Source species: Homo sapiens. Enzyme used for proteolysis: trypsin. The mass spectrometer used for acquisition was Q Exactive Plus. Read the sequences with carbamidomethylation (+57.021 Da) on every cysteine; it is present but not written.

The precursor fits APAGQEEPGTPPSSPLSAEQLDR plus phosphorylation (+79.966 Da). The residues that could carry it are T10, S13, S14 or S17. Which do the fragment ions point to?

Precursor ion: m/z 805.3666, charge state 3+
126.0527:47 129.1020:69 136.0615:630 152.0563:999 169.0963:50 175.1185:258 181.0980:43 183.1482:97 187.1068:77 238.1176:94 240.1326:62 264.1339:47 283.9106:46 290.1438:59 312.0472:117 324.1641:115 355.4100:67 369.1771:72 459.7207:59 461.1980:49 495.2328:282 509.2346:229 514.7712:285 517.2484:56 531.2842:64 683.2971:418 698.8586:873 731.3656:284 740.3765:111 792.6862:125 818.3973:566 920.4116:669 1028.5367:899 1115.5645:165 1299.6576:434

Fits T10, not S13: y13^2+ at 698.8586 and y12 at 1299.6576. The modification must be on T10, not on S14, to fit y13^2+ at 698.8586, y10 at 1115.5645 and y12 at 1299.6576. The site that agrees with y13^2+ at 698.8586, y7 at 818.3973 and y9 at 1028.5367 is T10 and not S17. The modification is assigned to T10: APAGQEEPGT[Phospho]PPSSPLSAEQLDR.

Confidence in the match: 0.99
Assignments: 169.0963 = b2; 175.1185 = y1; 240.1326 = b3; 290.1438 = y2; 369.1771 = internal-PPSS; 514.7712 = y9^2+; 531.2842 = y4; 683.2971 = b7; 698.8586 = y13^2+; 731.3656 = y6; 740.3765 = y14-98^2+; 818.3973 = y7; 920.4116 = b10-98; 1028.5367 = y9; 1115.5645 = y10; 1299.6576 = y12